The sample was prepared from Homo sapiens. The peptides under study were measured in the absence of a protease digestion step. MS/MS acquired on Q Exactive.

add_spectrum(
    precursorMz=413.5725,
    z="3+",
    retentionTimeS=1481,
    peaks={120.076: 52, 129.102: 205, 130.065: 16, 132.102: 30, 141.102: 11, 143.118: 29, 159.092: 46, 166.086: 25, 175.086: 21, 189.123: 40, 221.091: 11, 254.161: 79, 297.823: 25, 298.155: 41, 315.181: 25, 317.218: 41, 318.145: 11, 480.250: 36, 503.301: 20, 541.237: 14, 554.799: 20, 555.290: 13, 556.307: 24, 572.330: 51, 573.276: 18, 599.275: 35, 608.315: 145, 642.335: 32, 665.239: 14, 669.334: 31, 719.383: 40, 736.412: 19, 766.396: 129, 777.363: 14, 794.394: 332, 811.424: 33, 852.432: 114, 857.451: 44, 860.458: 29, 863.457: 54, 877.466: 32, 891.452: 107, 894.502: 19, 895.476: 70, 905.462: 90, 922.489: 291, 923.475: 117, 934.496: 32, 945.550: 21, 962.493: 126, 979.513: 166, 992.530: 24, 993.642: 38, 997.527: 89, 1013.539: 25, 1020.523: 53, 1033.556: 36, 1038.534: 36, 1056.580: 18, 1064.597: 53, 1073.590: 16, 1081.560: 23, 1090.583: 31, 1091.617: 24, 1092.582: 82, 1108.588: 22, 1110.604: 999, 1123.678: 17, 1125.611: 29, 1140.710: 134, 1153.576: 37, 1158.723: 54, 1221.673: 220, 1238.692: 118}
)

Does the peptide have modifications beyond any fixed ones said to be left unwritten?
No, none.

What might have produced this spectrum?
KPRPEQWKGL (near certain)

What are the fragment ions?
132.10	y1+
189.12	y2+
317.22	y3+
503.30	y4+
857.45	y7+
1110.60	y9+
736.41	b6+
922.49	b7+
719.38	b6-NH3+
905.46	b7-NH3+
1033.56	b8-NH3+
1090.58	b9-NH3+
1238.69	p+
541.24	int(PEQW)
608.32	int(PRPEQ)
669.33	int(PEQWK)
794.39	int(PRPEQW)
159.09	imm(W)